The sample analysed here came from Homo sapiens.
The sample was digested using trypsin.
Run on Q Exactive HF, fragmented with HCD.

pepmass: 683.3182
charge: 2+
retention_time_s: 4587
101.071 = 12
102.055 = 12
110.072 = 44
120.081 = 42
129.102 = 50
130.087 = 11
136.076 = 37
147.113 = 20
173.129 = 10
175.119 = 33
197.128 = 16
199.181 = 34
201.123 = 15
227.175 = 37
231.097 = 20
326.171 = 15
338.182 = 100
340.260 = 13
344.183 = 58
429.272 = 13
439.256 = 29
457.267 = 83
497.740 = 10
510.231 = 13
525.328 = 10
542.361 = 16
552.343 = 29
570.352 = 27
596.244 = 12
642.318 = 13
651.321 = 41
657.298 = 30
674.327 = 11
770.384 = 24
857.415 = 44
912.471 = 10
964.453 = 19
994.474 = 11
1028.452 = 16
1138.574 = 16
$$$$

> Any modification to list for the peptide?
Yes. To be listed: cyclisation to pyroglutamate on the N-terminus and oxidation on M3.

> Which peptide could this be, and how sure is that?
- [-17.0265]-QLM[+15.9949]HSLFGDYR: near certain

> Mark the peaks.
101.071: imm. Q, 110.072: imm. H, 120.081: imm. F, 136.076: imm. Y, 173.129: internal SL-CO, 175.119: y1+, 197.128: a2+, 201.123: internal SL, 338.182: y2+, 497.740: y8++, 510.231: y4+, 596.244: b5+, 651.321: precursor-CH4SO++, 657.298: y5+, 770.384: y6+, 857.415: y7+, 964.453: b9-CH4SO+, 994.474: y8+, 1028.452: b9+

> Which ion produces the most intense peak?
The peak at m/z 338.182 is assigned to y2+, which represents the last 2 residues (YR), charge 1+.

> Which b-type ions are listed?
b5 and b9.